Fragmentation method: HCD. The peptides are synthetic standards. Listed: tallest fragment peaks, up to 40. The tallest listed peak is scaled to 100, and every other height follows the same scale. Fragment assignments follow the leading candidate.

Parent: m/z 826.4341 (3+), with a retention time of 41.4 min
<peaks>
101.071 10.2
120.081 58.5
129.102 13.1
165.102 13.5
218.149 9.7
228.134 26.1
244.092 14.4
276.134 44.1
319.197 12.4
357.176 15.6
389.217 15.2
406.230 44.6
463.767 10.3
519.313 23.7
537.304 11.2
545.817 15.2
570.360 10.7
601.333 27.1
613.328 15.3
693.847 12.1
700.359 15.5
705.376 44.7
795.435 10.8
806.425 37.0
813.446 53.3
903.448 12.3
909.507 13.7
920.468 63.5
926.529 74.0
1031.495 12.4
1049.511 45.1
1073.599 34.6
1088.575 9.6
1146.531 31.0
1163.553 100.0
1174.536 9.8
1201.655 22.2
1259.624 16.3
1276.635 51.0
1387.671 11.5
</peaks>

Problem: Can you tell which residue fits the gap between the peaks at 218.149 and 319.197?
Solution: Subtraction gives 101.048, which matches the residue mass of threonine (T) (101.048).

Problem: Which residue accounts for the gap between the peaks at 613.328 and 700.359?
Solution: The residue matching the gap of 87.031 is serine (S), residue mass 87.032.

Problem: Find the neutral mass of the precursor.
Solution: First m/z − 1.00728, then × 3: 2476.280 Da.

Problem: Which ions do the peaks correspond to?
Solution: 218.15 [y2]; 319.20 [y3]; 406.23 [y4]; 519.31 [y5]; 705.38 [y7]; 806.43 [y8]; 920.47 [y9]; 1049.51 [y10]; 1163.55 [y11]; 1276.64 [y12]; 228.13 [b2]; 357.18 [b3]; 613.33 [b5]; 700.36 [b6]; 813.45 [b7]; 926.53 [b8]; 463.77 [b8++]; 1073.60 [b9]; 537.30 [b9++]; 1201.66 [b10]; 601.33 [b10++]; 129.10 [y1-H2O]; 903.45 [y9-NH3]; 1031.50 [y10-H2O]; 1146.53 [y11-NH3]; 1387.67 [y13-NH3]; 693.85 [y13-H2O++]; 795.44 [b7-H2O]; 909.51 [b8-NH3]; 244.09 [internal NE]; 276.13 [internal FQ]; 389.22 [internal LFQ]; 101.07 [Imm-Q]; 120.08 [Imm-F]

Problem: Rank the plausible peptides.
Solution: INEKQSLLFQLNENTGEISTAK
Estimated confidence: 99%
Not ruled out: none